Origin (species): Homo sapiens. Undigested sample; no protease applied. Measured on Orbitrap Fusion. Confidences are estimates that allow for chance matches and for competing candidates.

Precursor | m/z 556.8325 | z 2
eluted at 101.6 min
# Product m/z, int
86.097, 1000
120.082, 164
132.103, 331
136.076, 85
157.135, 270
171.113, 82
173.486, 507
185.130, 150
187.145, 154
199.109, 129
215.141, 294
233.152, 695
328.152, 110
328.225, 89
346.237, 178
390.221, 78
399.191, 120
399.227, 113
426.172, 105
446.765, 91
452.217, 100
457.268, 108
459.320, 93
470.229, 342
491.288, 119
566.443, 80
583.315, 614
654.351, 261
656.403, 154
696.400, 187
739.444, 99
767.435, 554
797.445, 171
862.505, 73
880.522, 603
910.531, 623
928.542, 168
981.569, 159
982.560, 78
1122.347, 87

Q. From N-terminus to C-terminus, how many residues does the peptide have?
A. Residue count: 11.

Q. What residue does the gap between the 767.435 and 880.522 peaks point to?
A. The two peaks differ by 113.087; this matches leucine or isoleucine (L/I), residue mass 113.084.

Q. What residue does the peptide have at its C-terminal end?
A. Leucine or isoleucine, L/I.

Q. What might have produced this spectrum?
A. {"ALPTEAAILTL": "very strong"}

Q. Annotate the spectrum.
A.
| m/z | ion |
|---|---|
| 132.103 | y1+ |
| 233.152 | y2+ |
| 346.237 | y3+ |
| 459.320 | y4+ |
| 928.542 | y9+ |
| 185.130 | b2+ |
| 583.315 | b6+ |
| 654.351 | b7+ |
| 767.435 | b8+ |
| 880.522 | b9+ |
| 981.569 | b10+ |
| 215.141 | y2-H2O+ |
| 328.225 | y3-H2O+ |
| 910.531 | y9-H2O+ |
| 862.505 | b9-H2O+ |
| 157.135 | a2+ |
| 739.444 | a8+ |
| 171.113 | PT-CO internal |
| 199.109 | PT internal |
| 328.152 | PTE internal |
| 399.191 | PTEA internal |
| 470.229 | PTEAA internal |
| 86.097 | imm. L/I |